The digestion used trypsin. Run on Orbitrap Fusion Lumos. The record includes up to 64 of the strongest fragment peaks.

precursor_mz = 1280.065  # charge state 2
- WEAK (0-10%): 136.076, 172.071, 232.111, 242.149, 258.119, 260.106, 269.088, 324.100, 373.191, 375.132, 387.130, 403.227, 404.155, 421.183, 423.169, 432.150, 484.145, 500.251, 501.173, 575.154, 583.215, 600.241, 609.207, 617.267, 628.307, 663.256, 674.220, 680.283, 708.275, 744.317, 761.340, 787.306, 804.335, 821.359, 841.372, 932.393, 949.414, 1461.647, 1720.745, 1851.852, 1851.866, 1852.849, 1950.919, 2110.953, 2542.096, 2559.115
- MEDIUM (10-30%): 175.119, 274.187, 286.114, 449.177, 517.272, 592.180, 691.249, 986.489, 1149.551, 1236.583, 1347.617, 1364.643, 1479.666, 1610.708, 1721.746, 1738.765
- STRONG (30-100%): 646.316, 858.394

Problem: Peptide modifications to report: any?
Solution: Yes. What should be reported: carbamidomethylation on C5.

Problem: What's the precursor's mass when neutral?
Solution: In daltons, 2558.115, from (m/z − 1.00728) × 2.

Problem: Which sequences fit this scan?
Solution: NGNYC(cam)VLQMDQSYKPDENEVR - 99%

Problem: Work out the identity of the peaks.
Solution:
  136.076 Y immonium
  172.071 b2
  175.119 y1
  232.111 int. C(cam)V-28
  242.149 int. LQ
  258.119 a3
  260.106 int. C(cam)V
  269.088 b3-17
  274.187 y2
  286.114 b3
  324.100 int. YC(cam)
  373.191 int. C(cam)VL
  375.132 int. QMD
  403.227 y3
  421.183 a4
  423.169 int. YC(cam)V
  432.150 b4-17
  449.177 b4
  517.272 y4
  592.180 b5-17
  609.207 b5
  628.307 y5-18
  646.316 y5
  680.283 a6
  691.249 b6-17
  708.275 b6
  744.317 y6-17
  761.340 y6
  804.335 b7-17
  821.359 b7
  841.372 y7-17
  858.394 y7
  932.393 b8-17
  949.414 b8
  986.489 y8
  1149.551 y9
  1236.583 y10
  1347.617 y11-17
  1364.643 y11
  1461.647 y12-18
  1479.666 y12
  1610.708 y13
  1720.745 y14-18
  1721.746 y14-17
  1738.765 y14
  1851.852 y15
  1852.849 y15 iso1
  1950.919 y16
  2110.953 y17
  2559.115 parent

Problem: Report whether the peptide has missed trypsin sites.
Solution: No, none.

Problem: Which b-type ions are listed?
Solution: b2, b3, b4, b5, b6, b7 and b8.